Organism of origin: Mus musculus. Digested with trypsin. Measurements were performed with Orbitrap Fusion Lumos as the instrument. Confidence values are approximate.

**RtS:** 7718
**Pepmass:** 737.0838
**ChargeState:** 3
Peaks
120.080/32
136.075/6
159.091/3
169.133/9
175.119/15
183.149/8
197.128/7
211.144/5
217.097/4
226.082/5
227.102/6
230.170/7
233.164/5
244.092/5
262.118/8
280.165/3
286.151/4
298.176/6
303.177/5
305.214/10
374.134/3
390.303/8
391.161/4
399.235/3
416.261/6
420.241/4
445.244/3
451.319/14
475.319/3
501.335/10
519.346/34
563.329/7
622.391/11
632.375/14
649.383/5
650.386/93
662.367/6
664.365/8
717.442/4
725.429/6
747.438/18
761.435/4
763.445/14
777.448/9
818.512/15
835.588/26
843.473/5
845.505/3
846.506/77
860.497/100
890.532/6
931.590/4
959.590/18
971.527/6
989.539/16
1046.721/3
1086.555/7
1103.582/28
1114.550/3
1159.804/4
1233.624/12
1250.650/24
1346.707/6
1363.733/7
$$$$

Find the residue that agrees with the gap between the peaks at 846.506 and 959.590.
For a gap of 113.084, the match is leucine or isoleucine (L/I), with residue mass 113.084.

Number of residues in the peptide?
The peptide is 16 residues long.

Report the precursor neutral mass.
2208.230 Da, the result of (m/z minus 1.00728) times 3.

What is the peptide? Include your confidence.
[TMTpro]-ITMPVIFNEPLSFLQR
Reliability: near certain, 99%

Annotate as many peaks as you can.
  175.119 y1+ +R
  303.177 y2+ +Q
  416.261 y3+ +L
  563.329 y4+ +F
  763.445 y6+ +LS
  860.497 y7+ +P
  989.539 y8+ +E
  1103.582 y9+ +N
  1250.650 y10+ +F
  1363.733 y11+ +I
  519.346 b2+ +[TMTpro]-IT
  650.386 b3+ +M
  747.438 b4+ +P
  846.506 b5+ +V
  959.590 b6+ +I
  286.151 y2-NH3+
  399.235 y3-NH3+
  843.473 y7-NH3+
  971.527 y8-H2O+
  1086.555 y9-NH3+
  1233.624 y10-NH3+
  1346.707 y11-NH3+
  501.335 b2-H2O+
  632.375 b3-H2O+
  390.303 a1+
  622.391 a3+
  818.512 a5+
  931.590 a6+
  169.133 int(PV-CO)
  183.149 int(PL-CO)
  197.128 int(PV)
  211.144 int(PL)
  226.082 int(NE-H2O)
  227.102 int(EP)
  244.092 int(NE)
  262.118 int(FN)
  280.165 int(PLS-H2O)
  298.176 int(PLS)
  391.161 int(FNE)
  445.244 int(PLSF)
  120.080 imm. F
  305.214 tag ion

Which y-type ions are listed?
y1, y2, y3, y4, y6, y7, y8, y9, y10 and y11.

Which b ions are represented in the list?
b2, b3, b4, b5 and b6.